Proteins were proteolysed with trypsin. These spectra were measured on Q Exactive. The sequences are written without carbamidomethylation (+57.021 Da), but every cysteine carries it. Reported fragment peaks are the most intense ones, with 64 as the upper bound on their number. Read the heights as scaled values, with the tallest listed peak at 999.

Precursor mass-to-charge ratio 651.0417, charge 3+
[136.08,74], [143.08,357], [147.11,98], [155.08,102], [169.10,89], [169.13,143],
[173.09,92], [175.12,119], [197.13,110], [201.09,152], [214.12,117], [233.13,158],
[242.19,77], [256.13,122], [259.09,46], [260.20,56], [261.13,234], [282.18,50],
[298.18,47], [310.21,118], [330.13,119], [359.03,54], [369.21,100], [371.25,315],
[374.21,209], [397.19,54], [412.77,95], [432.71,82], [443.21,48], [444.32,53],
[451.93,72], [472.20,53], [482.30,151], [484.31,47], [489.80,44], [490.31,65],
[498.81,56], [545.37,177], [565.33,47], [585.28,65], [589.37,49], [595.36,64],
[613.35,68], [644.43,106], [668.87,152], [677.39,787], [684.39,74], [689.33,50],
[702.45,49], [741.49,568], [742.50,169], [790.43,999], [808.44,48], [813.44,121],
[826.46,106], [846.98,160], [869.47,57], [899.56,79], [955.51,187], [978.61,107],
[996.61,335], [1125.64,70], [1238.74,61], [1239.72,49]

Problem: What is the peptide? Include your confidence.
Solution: AAAEELKLEPGTPVTALIK [99%]

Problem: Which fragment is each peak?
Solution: 147.11 y1; 260.20 y2; 444.32 y4; 545.37 y5; 644.43 y6; 741.49 y7; 371.25 y7++; 899.56 y9; 996.61 y10; 498.81 y10++; 1125.64 y11; 1238.74 y12; 143.08 b2; 214.12 b3; 472.20 b5; 585.28 b6; 826.46 b8; 955.51 b9; 242.19 y2-H2O; 412.77 y8-H2O++; 978.61 y10-H2O; 489.80 y10-H2O++; 256.13 internal-PGT; 298.18 internal-TPV; 330.13 internal-AEE; 369.21 internal-PVTA; 443.21 internal-AEEL; 482.30 internal-PVTAL; 484.31 internal-ELKL